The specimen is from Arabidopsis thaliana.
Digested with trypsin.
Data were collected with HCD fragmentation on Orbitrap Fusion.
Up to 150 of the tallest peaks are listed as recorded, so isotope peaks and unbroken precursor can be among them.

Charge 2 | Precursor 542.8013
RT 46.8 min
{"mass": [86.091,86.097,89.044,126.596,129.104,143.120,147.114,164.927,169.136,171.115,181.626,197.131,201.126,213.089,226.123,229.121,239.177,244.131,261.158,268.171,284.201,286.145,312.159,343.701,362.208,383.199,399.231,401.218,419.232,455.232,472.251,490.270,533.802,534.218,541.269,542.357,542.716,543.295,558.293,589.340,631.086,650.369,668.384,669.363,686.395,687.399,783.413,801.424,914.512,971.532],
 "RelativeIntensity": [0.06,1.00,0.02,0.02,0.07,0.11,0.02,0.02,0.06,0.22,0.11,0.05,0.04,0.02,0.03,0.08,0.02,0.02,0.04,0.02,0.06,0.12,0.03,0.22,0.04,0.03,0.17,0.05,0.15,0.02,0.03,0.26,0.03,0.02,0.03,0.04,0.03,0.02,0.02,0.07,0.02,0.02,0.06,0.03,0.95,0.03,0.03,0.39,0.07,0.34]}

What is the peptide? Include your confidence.
IGIDPVAGTNK [very high]

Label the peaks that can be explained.
86.097 imm. L/I; 686.395 y7; 801.424 y8; 971.532 y10; 490.270 y5; 171.115 b2; 343.701 y7^2+; 399.231 b4; 419.232 y4; 286.145 internal GID; 143.120 a2; 229.121 internal ID; 589.340 y6; 914.512 y9; 129.104 y1-H2O; 668.384 y7-H2O; 169.136 internal PV-CO; 284.201 b3; 401.218 y4-H2O; 197.131 internal PV; 362.208 y3; 201.126 internal ID-CO; 261.158 y2; 669.363 y7-NH3; 533.802 prec-H2O^2+; 783.413 y8-H2O; 383.199 internal GIDP; 687.399 y7 isotope; 312.159 internal DPV; 268.171 internal PVA; 213.089 internal DP; 147.114 y1; 244.131 y2-NH3